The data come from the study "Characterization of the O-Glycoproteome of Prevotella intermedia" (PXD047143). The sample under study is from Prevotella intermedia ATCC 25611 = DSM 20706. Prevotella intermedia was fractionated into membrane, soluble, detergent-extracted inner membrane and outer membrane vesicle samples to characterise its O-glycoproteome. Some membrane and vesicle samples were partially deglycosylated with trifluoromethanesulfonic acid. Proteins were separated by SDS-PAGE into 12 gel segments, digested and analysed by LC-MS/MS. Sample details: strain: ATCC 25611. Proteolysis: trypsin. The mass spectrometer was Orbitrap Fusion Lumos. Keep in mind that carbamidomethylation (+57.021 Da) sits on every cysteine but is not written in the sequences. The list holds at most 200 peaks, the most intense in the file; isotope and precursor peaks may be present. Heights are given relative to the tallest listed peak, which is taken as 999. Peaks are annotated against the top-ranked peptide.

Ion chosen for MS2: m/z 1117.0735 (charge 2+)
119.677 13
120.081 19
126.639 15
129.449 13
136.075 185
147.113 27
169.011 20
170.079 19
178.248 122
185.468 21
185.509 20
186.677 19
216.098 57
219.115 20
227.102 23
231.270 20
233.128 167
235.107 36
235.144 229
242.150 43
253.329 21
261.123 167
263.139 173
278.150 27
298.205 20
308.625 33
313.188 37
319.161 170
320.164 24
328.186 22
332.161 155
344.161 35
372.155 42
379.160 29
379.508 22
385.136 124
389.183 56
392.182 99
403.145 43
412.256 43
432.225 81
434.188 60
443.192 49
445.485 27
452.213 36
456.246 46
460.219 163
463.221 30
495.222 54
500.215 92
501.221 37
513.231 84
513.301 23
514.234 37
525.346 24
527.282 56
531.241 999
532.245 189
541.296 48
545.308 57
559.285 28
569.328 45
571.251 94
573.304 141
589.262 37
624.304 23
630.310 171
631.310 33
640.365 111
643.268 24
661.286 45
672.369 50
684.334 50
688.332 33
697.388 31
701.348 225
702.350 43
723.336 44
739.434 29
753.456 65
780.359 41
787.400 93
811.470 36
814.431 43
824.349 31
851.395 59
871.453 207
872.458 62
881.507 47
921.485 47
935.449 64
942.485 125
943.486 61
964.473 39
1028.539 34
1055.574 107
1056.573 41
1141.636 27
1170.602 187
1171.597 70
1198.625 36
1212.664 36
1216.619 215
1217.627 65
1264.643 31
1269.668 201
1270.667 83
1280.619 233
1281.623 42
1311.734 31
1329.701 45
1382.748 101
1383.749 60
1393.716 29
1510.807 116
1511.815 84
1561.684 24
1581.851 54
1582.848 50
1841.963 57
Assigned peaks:
Imm-Y 136.075
y1+ 147.113
EP internal 227.102
PY-CO internal 233.128
YA internal 235.107
a2+ 235.144
GAI internal 242.150
PY internal 261.123
b2+ 263.139
AGAI internal 313.188
y3+ 319.161
y3+ isotope 320.164
IVD internal 328.186
PYA internal 332.161
PDGD internal 385.136
PYAG internal 389.183
b3+ 392.182
y4+ 434.188
PYAGA internal 460.219
y5-H2O+ 513.231
y5-H2O+ isotope 514.234
y5+ 531.241
y5+ isotope 532.245
PYAGAI internal 573.304
y6+ 630.310
y6+ isotope 631.310
y7+ 701.348
y7+ isotope 702.350
b6+ 723.336
b7+ 780.359
y8+ 814.431
b8+ 851.395
y9+ 871.453
y9+ isotope 872.458
y19++ 921.485
y10+ 942.485
y10+ isotope 943.486
b9+ 964.473
y11+ 1055.574
y11+ isotope 1056.573
y12+ 1170.602
y12+ isotope 1171.597
y13+ 1269.668
y13+ isotope 1270.667
y14+ 1382.748
y14+ isotope 1383.749
y16+ 1510.807
y16+ isotope 1511.815
y17+ 1581.851
y17+ isotope 1582.848
y19+ 1841.963
Peptide call: YVEPYAGAIVDIAGIAVPDGDK (prob. 99%)
Mods: none
Theoretical neutral mass: 2232.1314 Da
Mass error: +0.5 ppm
Share of listed intensity explained: 65%
Cleavages seen: 18 of 21
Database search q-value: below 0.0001
Precursor neutral mass: 2232.132 Da
Residues the ladder does not order: Y1-V2, P4-Y5, G20-D21